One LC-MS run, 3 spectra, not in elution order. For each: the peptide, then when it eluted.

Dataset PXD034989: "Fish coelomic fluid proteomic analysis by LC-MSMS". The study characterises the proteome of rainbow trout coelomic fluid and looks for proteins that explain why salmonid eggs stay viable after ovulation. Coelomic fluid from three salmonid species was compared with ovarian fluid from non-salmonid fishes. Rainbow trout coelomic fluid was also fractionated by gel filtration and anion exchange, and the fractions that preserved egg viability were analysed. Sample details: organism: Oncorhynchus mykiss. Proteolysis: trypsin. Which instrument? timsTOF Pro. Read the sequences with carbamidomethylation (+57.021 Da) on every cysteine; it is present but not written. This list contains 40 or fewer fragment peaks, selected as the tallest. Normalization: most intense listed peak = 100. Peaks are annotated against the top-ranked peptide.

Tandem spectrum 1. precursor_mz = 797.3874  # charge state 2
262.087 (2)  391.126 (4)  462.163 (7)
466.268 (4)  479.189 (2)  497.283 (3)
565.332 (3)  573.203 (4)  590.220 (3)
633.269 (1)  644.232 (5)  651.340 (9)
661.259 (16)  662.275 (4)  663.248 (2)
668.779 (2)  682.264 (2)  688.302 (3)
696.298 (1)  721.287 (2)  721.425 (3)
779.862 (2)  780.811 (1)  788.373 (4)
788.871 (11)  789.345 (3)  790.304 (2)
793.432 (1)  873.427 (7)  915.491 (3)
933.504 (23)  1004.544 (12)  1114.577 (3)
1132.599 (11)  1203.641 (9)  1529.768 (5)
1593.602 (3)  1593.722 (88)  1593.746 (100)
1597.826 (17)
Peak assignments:
mz,ion
466.27,y4
565.33,y5
721.43,y7
933.50,y9
1004.54,y10
1132.60,y11
1203.64,y12
262.09,b2
391.13,b3
462.16,b4
590.22,b5
661.26,b6
915.49,y9-H2O
1114.58,y11-H2O
573.20,b5-NH3
644.23,b6-NH3
633.27,a6
788.37,prec-H2O++
788.87,prec-NH3++
Candidate: M[+15.9949]NEAQAPDGVVGVYK - high
RT: 23.6 min

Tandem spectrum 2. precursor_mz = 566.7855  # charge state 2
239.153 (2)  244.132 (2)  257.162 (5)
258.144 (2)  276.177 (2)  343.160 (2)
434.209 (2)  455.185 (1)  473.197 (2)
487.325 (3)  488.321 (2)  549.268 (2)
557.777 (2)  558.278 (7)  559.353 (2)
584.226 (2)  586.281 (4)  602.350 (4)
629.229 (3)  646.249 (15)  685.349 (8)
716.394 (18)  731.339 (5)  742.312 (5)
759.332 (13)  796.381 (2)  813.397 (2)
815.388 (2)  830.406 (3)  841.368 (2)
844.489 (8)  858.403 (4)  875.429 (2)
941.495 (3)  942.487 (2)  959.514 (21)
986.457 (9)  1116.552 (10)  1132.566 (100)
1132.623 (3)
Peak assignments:
mz,ion
487.33,y4
602.35,y5
716.39,y6
844.49,y7
959.51,y8
646.25,b5
759.33,b6
858.40,b7
986.46,b8
257.16,y2-H2O
258.14,y2-NH3
941.50,y8-H2O
942.49,y8-NH3
629.23,b5-NH3
742.31,b6-NH3
841.37,b7-NH3
731.34,a6
830.41,a7
557.78,prec-H2O++
558.28,prec-NH3++
1132.57,prec
343.16,int NDL
473.20,int DKND
Candidate: [+42.0106]-MDKNDLVQK - high
RT: 18.2 min

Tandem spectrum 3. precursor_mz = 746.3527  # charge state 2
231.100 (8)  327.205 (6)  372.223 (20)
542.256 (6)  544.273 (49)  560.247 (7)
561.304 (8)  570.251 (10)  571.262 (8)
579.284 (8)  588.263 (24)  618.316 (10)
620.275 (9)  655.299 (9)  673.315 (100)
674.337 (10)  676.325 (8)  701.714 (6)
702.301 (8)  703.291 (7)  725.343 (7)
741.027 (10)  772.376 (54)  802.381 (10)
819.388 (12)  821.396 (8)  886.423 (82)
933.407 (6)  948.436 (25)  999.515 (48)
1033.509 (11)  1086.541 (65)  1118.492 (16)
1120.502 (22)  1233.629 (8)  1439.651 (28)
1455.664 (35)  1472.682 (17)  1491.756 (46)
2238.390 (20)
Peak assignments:
mz,ion
372.22,y4
544.27,y6
673.32,y7
772.38,y8
886.42,y9
999.52,y10
1086.54,y11
1233.63,y12
819.39,b7
948.44,b8
655.30,y7-H2O
588.26,b5-H2O
702.30,b6-H2O
703.29,b6-NH3
231.10,a2
327.21,int LNV
Candidate: EEFSLNVEGDPGAK - high
RT: 28.2 min